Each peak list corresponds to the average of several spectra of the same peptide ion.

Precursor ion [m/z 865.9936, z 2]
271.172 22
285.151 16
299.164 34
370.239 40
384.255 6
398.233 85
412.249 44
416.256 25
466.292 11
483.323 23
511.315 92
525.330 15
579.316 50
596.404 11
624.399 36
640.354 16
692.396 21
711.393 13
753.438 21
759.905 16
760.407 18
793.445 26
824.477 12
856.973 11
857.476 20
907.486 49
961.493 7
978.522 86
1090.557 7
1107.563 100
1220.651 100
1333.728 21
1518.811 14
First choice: IVGGAIIEANTIYGAIR, probability 0.99
Mods: none | Explained intensity: 90% | Bonds covered: 10 of 16
Fragment ions: 271.172: y2-NH3, 285.151: VGGA internal, 299.164: GGAI internal, 370.239: a5, 398.233: b5, 416.256: y4, 483.323: a6, 511.315: b6, 579.316: y5, 596.404: a7, 624.399: b7, 692.396: y6, 753.438: b8, 759.905: y15++, 760.407: y15++ iso1, 793.445: y7, 824.477: b9, 856.973: parent-H2O++, 857.476: parent-NH3++, 907.486: y8, 961.493: y9-NH3, 978.522: y9, 1107.563: y10, 1220.651: y11, 1333.728: y12, 1518.811: y15

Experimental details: Organism of origin: Zea mays. Note that fragmentation was by CID.